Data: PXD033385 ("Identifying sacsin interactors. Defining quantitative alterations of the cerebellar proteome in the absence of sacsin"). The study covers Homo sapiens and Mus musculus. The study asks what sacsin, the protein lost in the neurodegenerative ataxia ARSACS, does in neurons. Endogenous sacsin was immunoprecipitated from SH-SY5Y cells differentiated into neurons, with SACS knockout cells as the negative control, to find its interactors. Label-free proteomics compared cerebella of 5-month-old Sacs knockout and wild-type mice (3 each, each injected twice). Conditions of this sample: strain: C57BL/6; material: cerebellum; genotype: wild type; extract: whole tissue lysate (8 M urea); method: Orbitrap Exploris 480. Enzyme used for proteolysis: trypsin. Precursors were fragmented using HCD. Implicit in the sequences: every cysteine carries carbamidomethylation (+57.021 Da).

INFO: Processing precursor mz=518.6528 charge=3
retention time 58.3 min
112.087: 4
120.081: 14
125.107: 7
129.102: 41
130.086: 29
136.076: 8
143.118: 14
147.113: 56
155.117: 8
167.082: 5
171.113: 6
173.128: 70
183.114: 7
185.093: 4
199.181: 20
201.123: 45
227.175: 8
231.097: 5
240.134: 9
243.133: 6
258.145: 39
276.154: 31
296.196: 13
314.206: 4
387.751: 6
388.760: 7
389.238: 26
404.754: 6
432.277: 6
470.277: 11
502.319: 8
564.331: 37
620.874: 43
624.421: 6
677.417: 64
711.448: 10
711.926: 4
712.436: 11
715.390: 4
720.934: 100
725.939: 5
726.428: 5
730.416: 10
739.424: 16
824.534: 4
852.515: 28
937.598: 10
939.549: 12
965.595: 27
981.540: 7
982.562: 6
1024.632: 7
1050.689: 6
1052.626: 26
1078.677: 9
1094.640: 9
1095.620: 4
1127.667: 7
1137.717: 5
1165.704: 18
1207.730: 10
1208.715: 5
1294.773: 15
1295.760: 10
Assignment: LSLILRQPMILEK - 0.99
Mods: none
Molecular formula: C71H128N18O18S
Theoretical neutral mass: 1552.9375 Da
Precursor error: -0.6 ppm
Share of listed intensity explained: 69%
Bond coverage: 9 of 12
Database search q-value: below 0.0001
Protein match: Elongation factor Tu, mitochondrial (Tufm, Q8BFR5)
Position in protein: 406-418
Observed mass: 1552.937 Da
Explained peaks: 720.934: y12++, 173.128: a2, 677.417: y11++, 147.113: y1, 201.123: b2, 620.874: y10++, 129.102: y1-H2O, 258.145: y2-H2O, 564.331: y9++, 276.154: y2, 130.086: y1-NH3, 389.238: y3, 1052.626: b9, 199.181: internal LI-CO, 1165.704: b10, 296.196: b3-H2O, 730.416: y6, 227.175: internal LI, 502.319: y4, 1024.632: a9, 1127.667: y9, 183.114: b2-H2O, 243.133: internal LE, 1137.717: a10, 711.926: y12-H2O++, 314.206: b3, 824.534: b7, 112.087: immonium R-NH3